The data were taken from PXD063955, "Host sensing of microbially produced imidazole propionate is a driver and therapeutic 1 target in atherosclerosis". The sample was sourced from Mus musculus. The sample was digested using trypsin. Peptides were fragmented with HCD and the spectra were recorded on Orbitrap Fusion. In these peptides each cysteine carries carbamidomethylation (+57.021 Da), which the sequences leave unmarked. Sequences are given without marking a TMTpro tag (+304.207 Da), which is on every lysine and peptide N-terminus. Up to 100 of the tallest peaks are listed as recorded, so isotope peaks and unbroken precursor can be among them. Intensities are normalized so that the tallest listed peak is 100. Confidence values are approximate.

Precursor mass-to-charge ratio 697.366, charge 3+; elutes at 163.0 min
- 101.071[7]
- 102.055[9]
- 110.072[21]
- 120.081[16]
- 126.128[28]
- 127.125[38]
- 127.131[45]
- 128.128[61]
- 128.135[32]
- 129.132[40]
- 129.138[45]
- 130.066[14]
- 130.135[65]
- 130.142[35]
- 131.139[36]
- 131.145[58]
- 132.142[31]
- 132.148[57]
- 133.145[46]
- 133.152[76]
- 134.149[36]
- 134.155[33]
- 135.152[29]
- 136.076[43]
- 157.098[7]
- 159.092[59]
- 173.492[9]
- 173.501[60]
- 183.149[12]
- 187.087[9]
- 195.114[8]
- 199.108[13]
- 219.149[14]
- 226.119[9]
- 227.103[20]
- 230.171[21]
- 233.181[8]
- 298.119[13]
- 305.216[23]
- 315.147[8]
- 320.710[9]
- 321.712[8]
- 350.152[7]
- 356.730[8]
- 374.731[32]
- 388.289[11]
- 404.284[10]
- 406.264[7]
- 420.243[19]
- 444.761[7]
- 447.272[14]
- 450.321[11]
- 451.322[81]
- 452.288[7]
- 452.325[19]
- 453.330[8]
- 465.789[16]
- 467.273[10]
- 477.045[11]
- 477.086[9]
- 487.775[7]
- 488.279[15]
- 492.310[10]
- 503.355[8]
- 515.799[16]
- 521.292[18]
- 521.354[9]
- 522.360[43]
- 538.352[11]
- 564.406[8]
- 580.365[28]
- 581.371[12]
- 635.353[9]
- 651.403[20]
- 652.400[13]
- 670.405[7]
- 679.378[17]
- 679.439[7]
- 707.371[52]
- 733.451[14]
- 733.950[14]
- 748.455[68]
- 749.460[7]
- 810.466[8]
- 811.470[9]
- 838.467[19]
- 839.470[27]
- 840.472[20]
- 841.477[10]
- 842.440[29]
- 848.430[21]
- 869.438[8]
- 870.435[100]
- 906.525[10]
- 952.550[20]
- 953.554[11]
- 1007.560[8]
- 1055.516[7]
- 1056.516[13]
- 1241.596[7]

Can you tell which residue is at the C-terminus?
The residue is lysine (K).

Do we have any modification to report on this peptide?
No modification to report.

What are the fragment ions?
- 101.07: imm(Q)
- 102.06: imm(E)
- 126.13: tag reporter
- 127.13: tag reporter
- 127.13: tag reporter
- 128.13: tag reporter
- 128.14: tag reporter
- 129.13: tag reporter
- 129.14: tag reporter
- 130.14: tag reporter
- 130.14: tag reporter
- 131.14: tag reporter
- 131.15: tag reporter
- 132.14: tag reporter
- 132.15: tag reporter
- 133.15: tag reporter
- 133.15: tag reporter
- 134.15: tag reporter
- 134.16: tag reporter
- 135.15: tag reporter
- 136.08: imm(Y)
- 159.09: imm(W)
- 305.22: intact tag
- 374.73: y4++
- 420.24: b1+
- 444.76: y6-H2O++
- 451.32: y1+
- 452.33: y1+ 13C
- 453.33: y1+ 13C2
- 521.29: b2+
- 522.36: y2+
- 651.40: y3+
- 679.38: a3+
- 707.37: b3+
- 748.46: y4+
- 749.46: y4+ 13C
- 842.44: a4+
- 870.44: b4+
- 906.53: y6+
- 1056.52: b5+
- 1241.60: b7+

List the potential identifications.
DTWYWQGTPEAK
Posterior probability: 99%

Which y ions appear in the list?
y1, y2, y3, y4 and y6.